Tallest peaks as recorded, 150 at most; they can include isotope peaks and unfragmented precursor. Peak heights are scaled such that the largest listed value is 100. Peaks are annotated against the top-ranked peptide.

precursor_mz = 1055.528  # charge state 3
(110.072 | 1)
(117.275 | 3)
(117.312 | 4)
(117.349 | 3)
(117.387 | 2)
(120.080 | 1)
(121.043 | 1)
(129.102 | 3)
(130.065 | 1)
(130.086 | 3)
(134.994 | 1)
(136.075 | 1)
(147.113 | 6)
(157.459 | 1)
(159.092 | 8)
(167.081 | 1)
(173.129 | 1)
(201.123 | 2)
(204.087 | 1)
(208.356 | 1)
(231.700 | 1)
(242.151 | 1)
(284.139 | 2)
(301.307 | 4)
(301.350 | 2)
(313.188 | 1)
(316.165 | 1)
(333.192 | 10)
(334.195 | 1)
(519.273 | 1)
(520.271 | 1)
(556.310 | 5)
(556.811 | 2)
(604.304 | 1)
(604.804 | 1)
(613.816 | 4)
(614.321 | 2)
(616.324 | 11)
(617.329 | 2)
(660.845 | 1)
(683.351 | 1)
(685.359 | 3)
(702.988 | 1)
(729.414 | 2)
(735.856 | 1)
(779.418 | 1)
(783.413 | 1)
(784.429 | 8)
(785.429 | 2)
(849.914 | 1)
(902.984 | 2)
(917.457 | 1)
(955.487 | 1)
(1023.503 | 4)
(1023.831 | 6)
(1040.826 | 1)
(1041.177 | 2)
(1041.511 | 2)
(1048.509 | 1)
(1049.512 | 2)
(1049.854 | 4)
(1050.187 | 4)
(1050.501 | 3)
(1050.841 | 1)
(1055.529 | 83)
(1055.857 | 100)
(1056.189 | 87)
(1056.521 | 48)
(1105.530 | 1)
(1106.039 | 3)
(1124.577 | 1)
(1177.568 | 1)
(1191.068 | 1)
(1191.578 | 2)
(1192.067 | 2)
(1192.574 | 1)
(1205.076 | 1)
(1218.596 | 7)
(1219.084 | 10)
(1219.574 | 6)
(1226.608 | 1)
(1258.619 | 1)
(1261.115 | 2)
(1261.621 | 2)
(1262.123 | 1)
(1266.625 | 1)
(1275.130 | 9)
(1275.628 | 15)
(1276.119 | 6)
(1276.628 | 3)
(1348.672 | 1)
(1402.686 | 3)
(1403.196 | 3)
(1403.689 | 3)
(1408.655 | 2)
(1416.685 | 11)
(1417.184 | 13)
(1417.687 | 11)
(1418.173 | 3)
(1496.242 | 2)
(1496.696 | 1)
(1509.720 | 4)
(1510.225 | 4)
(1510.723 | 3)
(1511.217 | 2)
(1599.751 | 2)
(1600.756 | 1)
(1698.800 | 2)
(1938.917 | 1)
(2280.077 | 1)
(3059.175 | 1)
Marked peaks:
ion	m/z
y1-18	129.102
y1-17	130.086
y1	147.113
W immonium	159.092
a2	173.129
b2	201.123
int. LQ	242.151
int. PW	284.139
int. VVN	313.188
y2-17	316.165
y2	333.192
y2 M+1	334.195
y3	519.273
y8^2	556.310
y8^2 M+1	556.811
b11-18^2	604.304
b11-18^2 M+1	604.804
y9^2	613.816
y9^2 M+1	614.321
y4	616.324
y4 M+1	617.329
b12-18^2	660.845
b6	685.359
y5	729.414
y11^2	735.856
b14^2	783.413
b7	784.429
b7 M+1	785.429
y13^2	849.914
y7	955.487
precursor-18^3	1049.512
precursor-18^3 M+1	1049.854
precursor-18^3 M+2	1050.187
precursor^3	1055.529
precursor^3 M+1	1055.857
precursor^3 M+2	1056.189
precursor^3 M+3	1056.521
b19^2	1105.530
b19^2 M+1	1106.039
b10	1124.577
y19^2	1191.068
y19^2 M+1	1191.578
b21^2	1218.596
y9	1226.608
b22-17^2	1266.625
b22^2	1275.130
b22^2 M+1	1275.628
b22^2 M+2	1276.119
b22^2 M+3	1276.628
b24^2	1416.685
b24^2 M+1	1417.184
b24^2 M+2	1417.687
b25^2	1509.720
b25^2 M+1	1510.225
b25^2 M+2	1510.723
b25^2 M+3	1511.217
y12	1599.751
y12 M+1	1600.756
y13	1698.800
b17	1938.917
Rank 1: TVVNRDVPNETLQVEEDDRPELPWWK (confidence 0.99)
Formula: C140H214N38O46
Backbone bonds with an ion: 15 of 25
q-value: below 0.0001
Organism: Mus musculus
Observed mass: 3163.562 Da
Residues the ladder does not order: T1-V2, V3-D6, P8-E10, T11-Q13, E16-D17, P20-E21

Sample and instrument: Origin (species): Mus musculus. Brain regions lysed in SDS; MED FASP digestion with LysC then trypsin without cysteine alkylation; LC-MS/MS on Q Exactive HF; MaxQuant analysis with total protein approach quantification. Conditions of this sample: strain: C57BL/10J; extract: SDS lysate, MED FASP LysC and trypsin digest. The digesting enzyme was trypsin. MS instrument: Q Exactive HF | fragmentation: HCD.